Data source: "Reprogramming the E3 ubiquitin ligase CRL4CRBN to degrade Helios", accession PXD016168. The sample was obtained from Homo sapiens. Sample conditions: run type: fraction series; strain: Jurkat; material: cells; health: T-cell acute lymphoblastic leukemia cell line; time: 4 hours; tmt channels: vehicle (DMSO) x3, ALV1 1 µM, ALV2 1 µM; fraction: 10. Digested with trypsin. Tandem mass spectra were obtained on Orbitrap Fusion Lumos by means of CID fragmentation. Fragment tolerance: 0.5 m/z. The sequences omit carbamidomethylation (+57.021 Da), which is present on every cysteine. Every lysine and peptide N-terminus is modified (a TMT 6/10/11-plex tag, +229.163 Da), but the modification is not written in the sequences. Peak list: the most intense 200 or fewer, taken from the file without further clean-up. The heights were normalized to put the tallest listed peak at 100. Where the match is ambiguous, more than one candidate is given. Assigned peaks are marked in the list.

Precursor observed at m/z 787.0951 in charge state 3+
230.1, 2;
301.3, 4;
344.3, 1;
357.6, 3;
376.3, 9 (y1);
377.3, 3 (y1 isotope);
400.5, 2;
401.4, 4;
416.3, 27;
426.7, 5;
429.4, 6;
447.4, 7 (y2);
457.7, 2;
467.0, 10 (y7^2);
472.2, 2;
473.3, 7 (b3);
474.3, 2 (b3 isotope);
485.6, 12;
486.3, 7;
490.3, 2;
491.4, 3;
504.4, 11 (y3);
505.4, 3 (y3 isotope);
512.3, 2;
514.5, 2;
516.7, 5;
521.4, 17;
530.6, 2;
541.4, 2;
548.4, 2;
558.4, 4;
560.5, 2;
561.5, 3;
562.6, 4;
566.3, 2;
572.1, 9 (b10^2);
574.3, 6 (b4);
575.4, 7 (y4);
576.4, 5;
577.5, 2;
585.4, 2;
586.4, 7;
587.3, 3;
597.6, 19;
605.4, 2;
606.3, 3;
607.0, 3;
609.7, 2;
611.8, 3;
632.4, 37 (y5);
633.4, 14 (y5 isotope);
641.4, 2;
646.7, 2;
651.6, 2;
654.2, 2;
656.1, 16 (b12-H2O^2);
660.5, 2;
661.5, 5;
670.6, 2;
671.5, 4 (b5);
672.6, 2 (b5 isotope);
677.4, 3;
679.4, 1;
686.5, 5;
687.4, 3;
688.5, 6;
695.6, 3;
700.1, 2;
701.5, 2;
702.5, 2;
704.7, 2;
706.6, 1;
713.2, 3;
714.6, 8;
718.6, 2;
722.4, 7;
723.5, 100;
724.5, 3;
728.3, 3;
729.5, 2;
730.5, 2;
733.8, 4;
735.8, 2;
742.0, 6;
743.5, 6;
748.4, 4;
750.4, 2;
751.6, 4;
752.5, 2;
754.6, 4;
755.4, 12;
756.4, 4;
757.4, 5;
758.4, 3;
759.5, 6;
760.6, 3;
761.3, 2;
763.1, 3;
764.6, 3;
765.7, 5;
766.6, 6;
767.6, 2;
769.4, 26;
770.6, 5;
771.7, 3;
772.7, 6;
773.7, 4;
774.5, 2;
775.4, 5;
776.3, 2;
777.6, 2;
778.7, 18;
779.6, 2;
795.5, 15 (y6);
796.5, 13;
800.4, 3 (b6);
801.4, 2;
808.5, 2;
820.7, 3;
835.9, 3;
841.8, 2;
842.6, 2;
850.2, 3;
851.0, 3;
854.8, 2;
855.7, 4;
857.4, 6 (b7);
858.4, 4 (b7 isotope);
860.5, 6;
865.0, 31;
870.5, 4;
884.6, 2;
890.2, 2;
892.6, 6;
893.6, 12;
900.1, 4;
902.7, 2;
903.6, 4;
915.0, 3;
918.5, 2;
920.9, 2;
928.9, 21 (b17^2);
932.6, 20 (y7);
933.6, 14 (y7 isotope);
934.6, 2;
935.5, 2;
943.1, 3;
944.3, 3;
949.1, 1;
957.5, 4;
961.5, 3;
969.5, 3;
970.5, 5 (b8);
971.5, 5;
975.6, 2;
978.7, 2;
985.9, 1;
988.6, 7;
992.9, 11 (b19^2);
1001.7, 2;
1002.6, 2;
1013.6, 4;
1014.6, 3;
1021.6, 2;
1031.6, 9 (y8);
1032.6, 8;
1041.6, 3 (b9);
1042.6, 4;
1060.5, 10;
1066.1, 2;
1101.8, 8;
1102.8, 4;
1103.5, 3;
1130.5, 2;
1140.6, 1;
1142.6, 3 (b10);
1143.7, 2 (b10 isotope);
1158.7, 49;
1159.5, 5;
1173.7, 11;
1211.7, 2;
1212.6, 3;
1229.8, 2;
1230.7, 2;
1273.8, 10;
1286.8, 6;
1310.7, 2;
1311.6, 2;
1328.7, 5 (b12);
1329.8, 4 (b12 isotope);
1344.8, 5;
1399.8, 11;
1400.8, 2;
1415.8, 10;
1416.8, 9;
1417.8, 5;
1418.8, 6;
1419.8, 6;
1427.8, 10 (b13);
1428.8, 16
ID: GGETPEGLATSVVHYGAGAK
Match probability: 0.99
Elemental formula: C98[13C]8H169N25[15N]2O33
Theoretical neutral mass: 2358.2585 Da
Mass error: +2.1 ppm
Share of listed intensity explained: 24%
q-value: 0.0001
Taxon: Homo sapiens
Order taken from the database: G1-E3, S11-V12